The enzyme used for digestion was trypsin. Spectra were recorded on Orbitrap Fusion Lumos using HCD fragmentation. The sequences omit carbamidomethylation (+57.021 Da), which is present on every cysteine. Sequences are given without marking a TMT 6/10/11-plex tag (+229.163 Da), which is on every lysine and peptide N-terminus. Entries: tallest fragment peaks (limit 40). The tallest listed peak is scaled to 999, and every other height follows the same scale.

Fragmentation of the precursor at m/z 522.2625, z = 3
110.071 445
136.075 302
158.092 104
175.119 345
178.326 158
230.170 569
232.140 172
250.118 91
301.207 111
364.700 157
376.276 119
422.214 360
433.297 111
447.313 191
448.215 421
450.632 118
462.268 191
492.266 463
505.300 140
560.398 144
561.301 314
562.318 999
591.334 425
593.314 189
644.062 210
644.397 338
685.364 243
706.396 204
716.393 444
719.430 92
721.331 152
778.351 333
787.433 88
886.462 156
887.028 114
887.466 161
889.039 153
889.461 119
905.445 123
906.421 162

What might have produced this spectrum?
{"AFGGPGAGCISEGR": "firm"}

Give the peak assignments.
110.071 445 n/a
136.075 302 n/a
158.092 104 y1-NH3
175.119 345 y1
178.326 158 n/a
230.170 569 cleaved tag
232.140 172 y2
250.118 91 n/a
301.207 111 b1
364.700 157 n/a
376.276 119 n/a
422.214 360 n/a
433.297 111 n/a
447.313 191 n/a
448.215 421 y4
450.632 118 n/a
462.268 191 n/a
492.266 463 n/a
505.300 140 b3
560.398 144 n/a
561.301 314 y5
562.318 999 b4
591.334 425 n/a
593.314 189 n/a
644.062 210 n/a
644.397 338 n/a
685.364 243 n/a
706.396 204 n/a
716.393 444 b6
719.430 92 n/a
721.331 152 y6
778.351 333 y7
787.433 88 b7
886.462 156 n/a
887.028 114 n/a
887.466 161 n/a
889.039 153 n/a
889.461 119 n/a
905.445 123 n/a
906.421 162 n/a

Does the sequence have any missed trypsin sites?
No, none.

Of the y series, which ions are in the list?
y1, y2, y4, y5, y6 and y7.